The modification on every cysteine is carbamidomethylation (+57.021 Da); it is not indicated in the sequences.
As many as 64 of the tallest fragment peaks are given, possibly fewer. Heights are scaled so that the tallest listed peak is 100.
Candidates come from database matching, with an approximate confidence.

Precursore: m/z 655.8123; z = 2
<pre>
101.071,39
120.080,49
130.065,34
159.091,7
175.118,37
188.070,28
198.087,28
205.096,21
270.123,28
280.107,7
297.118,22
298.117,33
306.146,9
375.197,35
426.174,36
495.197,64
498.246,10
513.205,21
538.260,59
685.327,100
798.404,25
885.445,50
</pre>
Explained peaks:
175.118	y(1)
375.197	y(3)
538.260	y(4)
685.327	y(5)
798.404	y(6)
885.445	y(7)
298.117	b(2)
426.174	b(3)
513.205	b(4)
498.246	y(8)-H2O++
280.107	b(2)-H2O
495.197	b(4)-H2O
270.123	a(2)
101.071	imm(Q)
120.080	imm(F)
159.091	imm(W)
Best hit: (-17.03)-QWQSLFYAER
P(correct): 0.99
Modified residues: cyclisation to pyroglutamate on the N-terminus; Precursor error: +0.7 ppm; Explained intensity: 81%; Bond coverage: 7 of 9; Residues whose order the peaks leave open: Q1-W2, A8-E9

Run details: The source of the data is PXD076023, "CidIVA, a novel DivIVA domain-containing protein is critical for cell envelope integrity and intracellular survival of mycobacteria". Sample details: organism: Mycobacterium smegmatis; material: cell lysate immunoprecipitate; treatment: anti-FLAG pull-down; time: 12 h growth. Protease for the digest: trypsin. Instrument: orbitrap; fragmentation: HCD.